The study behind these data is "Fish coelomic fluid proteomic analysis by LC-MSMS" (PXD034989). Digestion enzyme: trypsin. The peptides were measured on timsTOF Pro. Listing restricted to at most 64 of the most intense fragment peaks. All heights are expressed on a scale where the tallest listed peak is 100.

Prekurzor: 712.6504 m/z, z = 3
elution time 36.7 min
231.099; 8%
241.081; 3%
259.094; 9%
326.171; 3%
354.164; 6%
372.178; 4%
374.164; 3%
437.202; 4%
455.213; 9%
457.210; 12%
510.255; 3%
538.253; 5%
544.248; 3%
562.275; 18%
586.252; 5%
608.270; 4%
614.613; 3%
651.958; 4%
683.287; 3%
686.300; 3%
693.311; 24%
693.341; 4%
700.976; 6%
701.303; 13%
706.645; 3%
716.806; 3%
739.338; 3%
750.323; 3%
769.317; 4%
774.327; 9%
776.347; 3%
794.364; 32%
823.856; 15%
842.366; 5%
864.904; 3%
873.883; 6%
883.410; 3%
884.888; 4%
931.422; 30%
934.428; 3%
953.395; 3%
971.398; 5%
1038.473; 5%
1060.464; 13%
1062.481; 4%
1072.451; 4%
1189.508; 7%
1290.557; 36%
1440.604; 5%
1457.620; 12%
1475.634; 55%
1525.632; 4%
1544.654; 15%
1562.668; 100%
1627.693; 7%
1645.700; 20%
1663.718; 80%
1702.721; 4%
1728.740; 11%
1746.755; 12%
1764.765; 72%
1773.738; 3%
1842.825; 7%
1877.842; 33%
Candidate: EELTTSGQTEEHTMGC(cam)LGR
How sure: 99%
Close rivals: none
PTMs: carbamidomethylation on C16
Chemical formula: C84H138N26O35S2
Precursor error: +1.6 ppm
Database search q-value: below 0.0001
Source protein: Complement component 6, duplicate 2 (LOC116034818, A0A8D0DE00)
Protein positions: 416-434
Measured neutral mass: 2134.929 Da
Residues whose order the peaks leave open: G7-Q8, G15-R19
Peak labels: y14+ (1562.668) | y15+ (1663.718) | y16+ (1764.765) | y13+ (1475.634) | y11+ (1290.557) | y17+ (1877.842) | y7+ (794.364) | y8+ (931.422) | y6+ (693.311) | y15-H2O+ (1645.700) | y5+ (562.275) | y14-H2O+ (1544.654) | y15-NH3++ (823.856) | y12-NH3++ (701.303) | y9+ (1060.464) | y13-H2O+ (1457.620) | y16-H2O+ (1746.755) | y8-H2O++ (457.210) | b4-H2O+ (455.213) | b2+ (259.094) | a2+ (231.099) | y10+ (1189.508) | b3-H2O+ (354.164) | y16-H2O++ (873.883) | y10-H2O++ (586.252) | b3+ (372.178) | internal-TSGQ (374.164) | b2-H2O+ (241.081) | y7-H2O+ (776.347) | prec-H2O+++ (706.645)